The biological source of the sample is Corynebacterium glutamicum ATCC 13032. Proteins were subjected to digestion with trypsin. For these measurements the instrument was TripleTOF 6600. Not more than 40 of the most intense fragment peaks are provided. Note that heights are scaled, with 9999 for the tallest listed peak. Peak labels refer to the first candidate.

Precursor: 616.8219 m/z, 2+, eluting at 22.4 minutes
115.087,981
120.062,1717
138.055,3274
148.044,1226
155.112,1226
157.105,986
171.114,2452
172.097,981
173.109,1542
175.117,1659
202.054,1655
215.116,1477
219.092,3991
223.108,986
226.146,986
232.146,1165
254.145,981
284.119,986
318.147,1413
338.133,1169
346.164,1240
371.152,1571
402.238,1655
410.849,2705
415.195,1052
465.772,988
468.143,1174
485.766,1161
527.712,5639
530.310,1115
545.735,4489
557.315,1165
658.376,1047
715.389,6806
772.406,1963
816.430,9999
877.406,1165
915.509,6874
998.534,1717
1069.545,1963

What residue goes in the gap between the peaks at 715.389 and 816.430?
That is a gap of 101.041, so it matches threonine (T) (residue mass 101.048).

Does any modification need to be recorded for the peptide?
Yes, the peptide carries oxidation on M3.

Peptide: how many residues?
It has 13 residues.

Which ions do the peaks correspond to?
171.114 (b2), 175.117 (y1), 215.116 (y2-NH3), 318.147 (b3), 402.238 (y4), 530.310 (y5), 658.376 (y7), 715.389 (y8), 816.430 (y9), 915.509 (y10)

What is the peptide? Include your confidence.
VAM(+15.99)VTGGAQGIGR (confident, 99%)

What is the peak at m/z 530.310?
Identity of m/z 530.310: y5 - the last 5 residues (QGIGR), charge 1+.